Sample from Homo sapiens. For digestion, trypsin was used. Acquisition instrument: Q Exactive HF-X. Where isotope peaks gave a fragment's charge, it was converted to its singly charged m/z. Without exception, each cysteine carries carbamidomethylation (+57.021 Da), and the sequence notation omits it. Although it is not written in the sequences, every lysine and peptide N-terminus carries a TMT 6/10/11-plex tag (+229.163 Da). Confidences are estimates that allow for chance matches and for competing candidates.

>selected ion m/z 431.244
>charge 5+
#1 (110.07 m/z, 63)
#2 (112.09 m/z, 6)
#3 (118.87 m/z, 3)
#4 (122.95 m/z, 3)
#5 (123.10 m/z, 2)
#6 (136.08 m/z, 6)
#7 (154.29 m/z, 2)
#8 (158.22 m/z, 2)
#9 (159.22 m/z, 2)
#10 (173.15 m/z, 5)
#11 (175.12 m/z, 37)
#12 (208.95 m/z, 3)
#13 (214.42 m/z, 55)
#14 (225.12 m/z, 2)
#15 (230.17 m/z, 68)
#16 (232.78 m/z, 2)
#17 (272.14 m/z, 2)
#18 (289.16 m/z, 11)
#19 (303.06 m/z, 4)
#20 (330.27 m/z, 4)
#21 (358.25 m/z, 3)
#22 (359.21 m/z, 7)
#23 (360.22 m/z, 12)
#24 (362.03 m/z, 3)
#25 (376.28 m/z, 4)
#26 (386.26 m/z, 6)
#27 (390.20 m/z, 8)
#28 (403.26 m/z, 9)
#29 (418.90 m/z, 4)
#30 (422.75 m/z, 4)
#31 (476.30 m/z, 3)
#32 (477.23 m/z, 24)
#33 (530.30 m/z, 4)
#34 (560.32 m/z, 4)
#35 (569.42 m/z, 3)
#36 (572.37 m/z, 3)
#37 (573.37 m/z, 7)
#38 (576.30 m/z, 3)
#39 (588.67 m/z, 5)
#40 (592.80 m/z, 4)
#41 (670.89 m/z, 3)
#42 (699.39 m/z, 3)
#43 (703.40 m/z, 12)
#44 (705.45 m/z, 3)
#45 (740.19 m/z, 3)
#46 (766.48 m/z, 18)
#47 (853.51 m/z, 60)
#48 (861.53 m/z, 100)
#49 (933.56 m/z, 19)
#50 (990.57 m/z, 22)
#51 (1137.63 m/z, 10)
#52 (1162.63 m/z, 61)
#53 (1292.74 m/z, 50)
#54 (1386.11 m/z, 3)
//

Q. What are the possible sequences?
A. CSVKNDHSAYKR [0.99]

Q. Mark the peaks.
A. 230.17 -> intact tag; 110.07 -> immonium H; 1162.63 -> b6; 853.51 -> y5; 175.12 -> y1; 477.23 -> b2; 990.57 -> y6; 933.56 -> b4; 766.48 -> y4; 390.20 -> b1; 136.08 -> immonium Y; 112.09 -> immonium R-NH3; 576.30 -> b3

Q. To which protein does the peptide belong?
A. Cytoplasmic FMR1-interacting protein 1 (CYFIP1, Q7L576), residues 179 to 190; it is shared, with other genes numbering 1.